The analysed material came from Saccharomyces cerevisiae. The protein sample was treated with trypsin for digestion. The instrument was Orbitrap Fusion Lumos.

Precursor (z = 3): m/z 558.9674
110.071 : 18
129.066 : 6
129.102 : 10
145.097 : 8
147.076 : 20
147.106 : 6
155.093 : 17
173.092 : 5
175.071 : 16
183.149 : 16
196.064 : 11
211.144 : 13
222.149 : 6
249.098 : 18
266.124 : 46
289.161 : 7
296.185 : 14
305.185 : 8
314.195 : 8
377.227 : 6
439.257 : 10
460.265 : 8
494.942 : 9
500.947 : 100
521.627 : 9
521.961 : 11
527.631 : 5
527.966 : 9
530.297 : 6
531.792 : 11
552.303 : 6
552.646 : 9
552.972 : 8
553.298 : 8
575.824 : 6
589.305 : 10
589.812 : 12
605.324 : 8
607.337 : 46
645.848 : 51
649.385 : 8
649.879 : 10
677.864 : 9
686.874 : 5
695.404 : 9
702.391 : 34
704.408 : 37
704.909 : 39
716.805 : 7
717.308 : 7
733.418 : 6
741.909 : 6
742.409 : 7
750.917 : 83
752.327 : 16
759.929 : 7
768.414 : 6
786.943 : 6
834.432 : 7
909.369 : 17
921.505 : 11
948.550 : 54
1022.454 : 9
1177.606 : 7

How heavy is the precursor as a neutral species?
Using (m/z − 1.00728) × 3, the mass is 1673.880 Da.

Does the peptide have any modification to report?
Yes, as follows: deamidation on N9.

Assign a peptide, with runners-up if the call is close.
SSPLLDITN(+0.98)KSENKK - 0.90

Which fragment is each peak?
  500.947 y13+++
  750.917 y13++
  645.848 y11++
  702.391 y12++
  147.076 a2
  175.071 b2
  589.812 y10++ 13C
  531.792 y9++
  129.102 y1-H2O
  439.257 int PLLD
  589.305 y10++
  605.324 y5
  553.298 p-NH3+++
  742.409 y13-NH3++
  1177.606 y10
  733.418 y6
  741.909 y13-H2O++